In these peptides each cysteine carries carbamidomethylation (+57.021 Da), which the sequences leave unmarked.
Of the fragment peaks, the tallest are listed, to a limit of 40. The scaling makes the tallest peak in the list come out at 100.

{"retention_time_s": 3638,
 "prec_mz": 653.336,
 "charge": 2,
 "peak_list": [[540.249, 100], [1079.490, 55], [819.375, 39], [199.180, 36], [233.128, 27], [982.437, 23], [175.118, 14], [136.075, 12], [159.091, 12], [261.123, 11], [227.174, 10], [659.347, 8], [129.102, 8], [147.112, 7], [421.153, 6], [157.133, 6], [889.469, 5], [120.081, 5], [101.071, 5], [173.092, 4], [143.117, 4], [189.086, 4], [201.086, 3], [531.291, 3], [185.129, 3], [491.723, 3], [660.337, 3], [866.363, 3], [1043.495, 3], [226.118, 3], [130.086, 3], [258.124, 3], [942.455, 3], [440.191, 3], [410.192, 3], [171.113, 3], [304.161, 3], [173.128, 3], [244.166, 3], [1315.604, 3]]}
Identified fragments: imm(Q) = 101.071, imm(Y) = 136.075, y1 = 175.118, a2 = 199.180, b2 = 227.174, int. PY-CO = 233.128, int. PY = 261.123, y2 = 304.161, y6²⁺ = 410.192, int. PYC = 421.153, y7²⁺ = 491.723, y4 = 531.291, y8²⁺ = 540.249, y5 = 659.347, y6 = 819.375, y7 = 982.437, y8 = 1079.490
Best candidate: LIPYCQNLER (confidence 0.99)
PTMs: only the fixed ones
Formula: C57H92N16O17S
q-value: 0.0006
Observed mass: 1304.657 Da
Order not fixed by the main ion series: N7-L8

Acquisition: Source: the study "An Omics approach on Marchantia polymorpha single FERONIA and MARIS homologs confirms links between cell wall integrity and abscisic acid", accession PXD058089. The sample was taken from Marchantia polymorpha. Sample details: run type: fraction series; material: thallus with rhizoids; pooled conditions: Tak-1, Tak-2, Mpfer-1, Mpmri-1; extract: strong cation exchange fractionation; fraction: SCX fraction 7. The digesting enzyme was trypsin. For these measurements the instrument was Q Exactive Plus and fragmentation was done by HCD.